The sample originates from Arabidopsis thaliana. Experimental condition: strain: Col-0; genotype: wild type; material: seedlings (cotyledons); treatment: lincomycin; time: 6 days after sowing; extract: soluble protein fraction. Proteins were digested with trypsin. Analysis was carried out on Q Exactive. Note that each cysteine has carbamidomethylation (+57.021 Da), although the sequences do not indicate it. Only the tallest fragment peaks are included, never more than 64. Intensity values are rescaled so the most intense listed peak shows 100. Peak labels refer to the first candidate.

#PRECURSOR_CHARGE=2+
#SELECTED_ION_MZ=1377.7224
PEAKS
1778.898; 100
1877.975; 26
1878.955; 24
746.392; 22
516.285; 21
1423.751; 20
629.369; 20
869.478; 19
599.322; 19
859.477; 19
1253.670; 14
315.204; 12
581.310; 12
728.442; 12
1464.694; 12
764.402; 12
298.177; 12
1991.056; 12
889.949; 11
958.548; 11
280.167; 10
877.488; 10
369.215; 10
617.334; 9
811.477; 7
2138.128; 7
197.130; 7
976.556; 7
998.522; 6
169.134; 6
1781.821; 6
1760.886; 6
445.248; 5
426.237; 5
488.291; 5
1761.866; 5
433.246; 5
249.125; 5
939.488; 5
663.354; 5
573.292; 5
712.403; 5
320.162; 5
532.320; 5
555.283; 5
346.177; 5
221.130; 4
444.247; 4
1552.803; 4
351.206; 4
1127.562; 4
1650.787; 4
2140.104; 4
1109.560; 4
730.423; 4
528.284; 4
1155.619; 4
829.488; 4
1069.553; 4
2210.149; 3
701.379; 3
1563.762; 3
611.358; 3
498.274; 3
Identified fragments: {"315.20": "y3 +PAK", "444.25": "y4 +E", "573.29": "y5 +E", "701.38": "y6 +K", "869.48": "y8 +PA", "998.52": "y9 +E", "1127.56": "y10 +E", "1423.75": "y13 +PAK", "1552.80": "y14 +E", "1778.90": "y16 +PE", "889.95": "y16²⁺", "1877.98": "y17 +V", "939.49": "y17²⁺", "1991.06": "y18 +I", "2138.13": "y19 +F", "1069.55": "y19²⁺", "1155.62": "y21²⁺ +TA", "1253.67": "y23²⁺ +PV", "249.13": "b2 +TF", "346.18": "b3 +P", "445.25": "b4 +V", "617.33": "b6 +TA", "764.40": "b7 +F", "877.49": "b8 +I", "976.56": "b9 +V", "298.18": "y3-NH3", "426.24": "y4-H2O", "555.28": "y5-H2O", "1109.56": "y10-H2O", "1760.89": "y16-H2O", "1761.87": "y16-NH3", "528.28": "b5-H2O", "599.32": "b6-H2O", "746.39": "b7-H2O", "859.48": "b8-H2O", "958.55": "b9-H2O", "221.13": "a2", "169.13": "internal PV-CO", "197.13": "internal PV", "320.16": "internal TAF", "369.22": "internal PVTA", "433.25": "internal TAFI", "516.29": "internal PVTAF", "629.37": "internal PVTAFI"}
Peptide: TFPVTAFIVPEEPAKEEPAKEEPAK [99%]
Elemental formula: C127H196N28O40
Calculated mass: 2753.4164 Da
Bonds covered: 16 of 24
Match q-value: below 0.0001
Source protein: Uncharacterized protein (AXX17_At1g09210, A0A178W8C5)
Position in protein: 130-154
Measured neutral mass: 2753.430 Da
Order not fixed by the main ion series: T1-F2, T5-A6, P10-E11, P13-K15, P18-A19, P23-K25